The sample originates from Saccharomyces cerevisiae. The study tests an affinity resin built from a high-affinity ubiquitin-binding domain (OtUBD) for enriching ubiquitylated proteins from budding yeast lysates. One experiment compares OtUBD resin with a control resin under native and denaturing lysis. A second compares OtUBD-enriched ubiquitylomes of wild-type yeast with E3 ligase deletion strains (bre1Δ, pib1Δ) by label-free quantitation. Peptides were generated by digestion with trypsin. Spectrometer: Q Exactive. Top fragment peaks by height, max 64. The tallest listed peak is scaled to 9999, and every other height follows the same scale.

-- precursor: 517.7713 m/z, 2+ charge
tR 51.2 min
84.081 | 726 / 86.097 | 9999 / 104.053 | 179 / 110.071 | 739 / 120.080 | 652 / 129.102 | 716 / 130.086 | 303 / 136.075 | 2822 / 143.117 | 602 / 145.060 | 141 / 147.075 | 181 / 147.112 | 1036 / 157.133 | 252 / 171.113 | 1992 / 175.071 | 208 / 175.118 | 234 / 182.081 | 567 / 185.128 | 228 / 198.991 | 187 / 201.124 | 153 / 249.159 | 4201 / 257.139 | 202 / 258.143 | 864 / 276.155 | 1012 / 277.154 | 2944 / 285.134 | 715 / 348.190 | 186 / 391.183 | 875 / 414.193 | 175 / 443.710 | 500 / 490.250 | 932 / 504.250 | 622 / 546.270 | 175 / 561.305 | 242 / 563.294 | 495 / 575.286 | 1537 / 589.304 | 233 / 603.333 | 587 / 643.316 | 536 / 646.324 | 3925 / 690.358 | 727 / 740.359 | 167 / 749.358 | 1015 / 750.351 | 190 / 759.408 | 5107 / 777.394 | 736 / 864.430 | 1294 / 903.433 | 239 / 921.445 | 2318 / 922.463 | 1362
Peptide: LGSSSLVDEK
Estimated probability: 0.99
Next best: nothing close
PTMs: none; Molecular formula: C43H75N11O18; Precursor mass error: -1.1 ppm; Matched intensity: 46%; Backbone bonds with an ion: 9 of 9; Taxon: Saccharomyces cerevisiae; Precursor neutral mass: 1033.528 Da; Residues whose order the peaks leave open: none
Peak assignments:
mz,ion
84.081,imm(K-NH3)
86.097,imm(L/I)
129.102,y1-H2O
130.086,y1-NH3
143.117,a2
145.060,internal GS
147.075,internal SS-CO
147.112,y1
171.113,b2
175.071,internal SS
201.124,internal SL
258.143,b3
276.155,y2
391.183,y3
414.193,b5-H2O
490.250,y4
603.333,y5
690.358,y6
777.394,y7
864.430,y8
903.433,y9-H2O
921.445,y9